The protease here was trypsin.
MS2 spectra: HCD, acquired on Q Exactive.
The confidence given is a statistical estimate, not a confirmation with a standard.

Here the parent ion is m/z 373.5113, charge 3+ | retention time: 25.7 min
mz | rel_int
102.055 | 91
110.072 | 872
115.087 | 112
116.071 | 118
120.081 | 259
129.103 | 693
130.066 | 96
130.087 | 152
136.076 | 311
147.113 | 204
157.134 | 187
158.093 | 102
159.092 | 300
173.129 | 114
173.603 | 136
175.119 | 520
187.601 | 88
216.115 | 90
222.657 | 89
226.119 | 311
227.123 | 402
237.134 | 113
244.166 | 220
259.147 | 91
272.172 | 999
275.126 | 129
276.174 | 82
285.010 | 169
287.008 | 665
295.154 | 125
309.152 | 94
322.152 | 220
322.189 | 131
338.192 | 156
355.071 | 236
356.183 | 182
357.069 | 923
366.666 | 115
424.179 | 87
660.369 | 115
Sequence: HVHGWDDPR (near certain, 99%)
Mods: none
Theoretical neutral mass: 1117.5053 Da
Explained intensity: 35%
Cleavages seen: 7 of 8
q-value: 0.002
Observed mass: 1117.512 Da
Order not fixed by the main ion series: H1-V2
Marked peaks: y2 = 272.172, immonium H = 110.072, y1 = 175.119, immonium W = 159.092, b3-H2O = 356.183, b6^2 = 366.666, b2 = 237.134, y1-NH3 = 158.093, b5^2 = 309.152, b4^2 = 216.115, b3^2 = 187.601, b7^2 = 424.179